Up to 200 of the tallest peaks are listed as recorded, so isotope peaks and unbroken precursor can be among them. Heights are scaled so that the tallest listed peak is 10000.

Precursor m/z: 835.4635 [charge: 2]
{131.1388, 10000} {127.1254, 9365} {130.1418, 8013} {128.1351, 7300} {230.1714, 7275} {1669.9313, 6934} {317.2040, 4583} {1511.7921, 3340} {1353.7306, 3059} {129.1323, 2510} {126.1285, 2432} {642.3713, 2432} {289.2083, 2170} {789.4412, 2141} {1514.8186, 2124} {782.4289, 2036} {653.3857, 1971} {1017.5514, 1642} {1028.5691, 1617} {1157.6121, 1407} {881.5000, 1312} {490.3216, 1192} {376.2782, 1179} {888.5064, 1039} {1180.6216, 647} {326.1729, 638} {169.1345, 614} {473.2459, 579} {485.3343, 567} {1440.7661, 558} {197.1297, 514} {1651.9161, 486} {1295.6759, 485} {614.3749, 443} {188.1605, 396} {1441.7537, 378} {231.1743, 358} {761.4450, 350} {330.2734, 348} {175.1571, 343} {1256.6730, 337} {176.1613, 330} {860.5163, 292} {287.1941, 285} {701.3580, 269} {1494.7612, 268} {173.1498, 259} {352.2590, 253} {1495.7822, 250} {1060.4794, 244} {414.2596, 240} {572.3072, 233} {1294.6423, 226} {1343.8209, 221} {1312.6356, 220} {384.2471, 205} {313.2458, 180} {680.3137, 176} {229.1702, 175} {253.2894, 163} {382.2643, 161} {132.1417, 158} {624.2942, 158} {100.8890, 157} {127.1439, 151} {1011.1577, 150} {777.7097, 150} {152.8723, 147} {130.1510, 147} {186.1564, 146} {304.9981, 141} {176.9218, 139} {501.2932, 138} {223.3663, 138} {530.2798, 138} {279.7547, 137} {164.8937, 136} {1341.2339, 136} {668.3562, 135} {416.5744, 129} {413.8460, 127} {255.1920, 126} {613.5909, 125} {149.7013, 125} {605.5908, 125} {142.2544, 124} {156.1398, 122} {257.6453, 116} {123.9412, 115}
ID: (+229.16)-SPVEFVEYNK(+229.16)
Confidence: secure, 99%
Formula: C72[13C]8H122N14[15N]2O22 | Monoisotopic mass: 1668.9129 Da | Matched intensity: 85% | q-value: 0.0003 | Observed mass: 1668.912 Da
Assignments: 126.1285 -> reporter | 127.1254 -> reporter | 128.1351 -> reporter | 129.1323 -> reporter | 130.1418 -> reporter | 131.1388 -> reporter | 132.1417 -> reporter isotope | 169.1345 -> internal PV-CO | 197.1297 -> internal PV | 230.1714 -> tag ion | 231.1743 -> tag ion isotope | 289.2083 -> a1 | 317.2040 -> b1 | 326.1729 -> internal PVE | 376.2782 -> y1 | 414.2596 -> b2 | 473.2459 -> internal PVEF | 485.3343 -> a3 | 490.3216 -> y2 | 572.3072 -> internal PVEFV | 614.3749 -> a4 | 642.3713 -> b4 | 653.3857 -> y3 | 668.3562 -> y9-H2O 2+ | 701.3580 -> internal PVEFVE | 761.4450 -> a5 | 782.4289 -> y4 | 789.4412 -> b5 | 860.5163 -> a6 | 881.5000 -> y5 | 888.5064 -> b6 | 1017.5514 -> b7 | 1028.5691 -> y6 | 1157.6121 -> y7 | 1180.6216 -> b8 | 1256.6730 -> y8 | 1353.7306 -> y9 | 1669.9313 -> parent

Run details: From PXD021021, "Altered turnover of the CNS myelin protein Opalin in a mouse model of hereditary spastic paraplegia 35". Derived from Mus musculus. Sample conditions: material: brain myelin; mixed conditions: wild type and FA2H knockout at 6, 13 and 17 months. Proteins were digested with trypsin. Instrument = LTQ Orbitrap Velos. Note that fragments of known charge are reported as if singly charged.